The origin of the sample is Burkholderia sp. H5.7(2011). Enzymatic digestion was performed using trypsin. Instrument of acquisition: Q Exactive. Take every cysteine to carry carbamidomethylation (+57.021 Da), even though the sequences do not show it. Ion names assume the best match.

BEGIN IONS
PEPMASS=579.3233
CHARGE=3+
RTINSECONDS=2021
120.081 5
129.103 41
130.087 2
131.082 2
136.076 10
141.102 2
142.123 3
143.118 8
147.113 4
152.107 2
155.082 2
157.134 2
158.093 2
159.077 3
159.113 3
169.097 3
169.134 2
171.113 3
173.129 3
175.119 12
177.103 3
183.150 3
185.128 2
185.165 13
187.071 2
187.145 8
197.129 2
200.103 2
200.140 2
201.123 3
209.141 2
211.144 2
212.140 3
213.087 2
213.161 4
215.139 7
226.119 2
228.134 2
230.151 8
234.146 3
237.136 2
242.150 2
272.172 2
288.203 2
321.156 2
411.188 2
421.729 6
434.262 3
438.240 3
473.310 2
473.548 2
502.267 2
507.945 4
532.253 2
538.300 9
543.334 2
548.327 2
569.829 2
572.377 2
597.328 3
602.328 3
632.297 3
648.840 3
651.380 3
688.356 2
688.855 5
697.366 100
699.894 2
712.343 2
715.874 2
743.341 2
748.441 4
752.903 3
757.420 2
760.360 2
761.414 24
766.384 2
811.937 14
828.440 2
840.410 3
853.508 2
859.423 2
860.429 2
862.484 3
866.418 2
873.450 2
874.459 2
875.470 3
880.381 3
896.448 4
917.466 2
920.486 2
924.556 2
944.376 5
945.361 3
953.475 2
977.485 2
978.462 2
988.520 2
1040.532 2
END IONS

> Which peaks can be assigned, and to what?
136.076 = imm. Y, 158.093 = y(1)-NH3, 173.129 = internal LS-CO, 175.119 = y(1), 183.150 = internal PL-CO, 187.145 = a(2), 197.129 = b(2)-H2O, 201.123 = internal LS, 211.144 = internal PL, 212.140 = internal TK-H2O, 215.139 = b(2), 230.151 = internal TK, 321.156 = y(2)-NH3, 507.945 = y(12)+++, 532.253 = internal PYRD, 538.300 = y(4), 648.840 = y(10)++, 651.380 = y(5), 688.356 = y(11)-H2O++, 688.855 = y(11)-NH3++, 697.366 = y(11)++, 699.894 = b(12)++, 748.441 = y(6), 752.903 = y(12)-NH3++, 761.414 = y(12)++, 811.937 = y(13)++, 862.484 = y(7), 988.520 = b(8)

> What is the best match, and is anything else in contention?
LTKPYRDNPLSLYR, very high, 99%
Likely also present: ASGDTDAKYHQVSLGADYSLSK/4 at m/z 579.03, with 147.113 = y(1), 159.077 = b(2), 234.146 = y(2), 434.262 = y(4), 597.328 = y(5), 840.410 = y(8), 1040.532 = y(10)